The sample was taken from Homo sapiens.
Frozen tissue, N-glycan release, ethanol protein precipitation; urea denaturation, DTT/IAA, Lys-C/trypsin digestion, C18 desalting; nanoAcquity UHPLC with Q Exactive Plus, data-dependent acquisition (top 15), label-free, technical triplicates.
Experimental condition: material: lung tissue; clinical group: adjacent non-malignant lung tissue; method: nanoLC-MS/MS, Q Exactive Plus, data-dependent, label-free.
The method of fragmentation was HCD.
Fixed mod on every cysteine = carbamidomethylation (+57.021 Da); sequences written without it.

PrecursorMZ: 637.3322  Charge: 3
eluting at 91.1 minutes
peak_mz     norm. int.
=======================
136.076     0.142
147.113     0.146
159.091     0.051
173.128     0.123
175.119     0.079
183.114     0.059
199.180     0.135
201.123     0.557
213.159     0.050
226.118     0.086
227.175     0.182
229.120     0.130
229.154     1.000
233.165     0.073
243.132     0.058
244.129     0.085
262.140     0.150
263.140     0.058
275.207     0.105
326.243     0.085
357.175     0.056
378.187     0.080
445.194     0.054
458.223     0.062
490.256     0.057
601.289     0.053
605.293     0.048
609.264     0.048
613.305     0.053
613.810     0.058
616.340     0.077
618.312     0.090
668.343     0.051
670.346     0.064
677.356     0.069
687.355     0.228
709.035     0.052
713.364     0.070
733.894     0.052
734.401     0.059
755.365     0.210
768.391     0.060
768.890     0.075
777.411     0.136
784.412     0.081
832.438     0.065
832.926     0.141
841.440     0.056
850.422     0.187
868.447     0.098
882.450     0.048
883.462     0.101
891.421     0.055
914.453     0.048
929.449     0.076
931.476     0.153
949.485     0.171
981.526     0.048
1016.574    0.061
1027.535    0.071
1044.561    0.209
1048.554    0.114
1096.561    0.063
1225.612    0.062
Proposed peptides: {"KDLQSLEDILHQVEN[+0.9840]K": "99%"}
Modified residues: deamidation on N15
Chemical formula: C82H136N22O30
Precursor mass error: -2.4 ppm
Cleavages seen: 11 of 15
Protein's organism: Homo sapiens
Peak identities:
y1 147.113
b2-H2O 226.118
b2 244.129
y2 262.140
int. DLQ 357.175
y6^2 378.187
int. SLED 445.194
int. QSLE 458.223
y4 490.256
y5-NH3 601.289
y10^2 613.305
y10^2 isotope 613.810
y5 618.312
y12^2 713.364
y6 755.365
y13-H2O^2 768.391
y13-NH3^2 768.890
y7 868.447
b15^2 882.450
b8 929.449
y8 981.526
y9 1096.561
y10 1225.612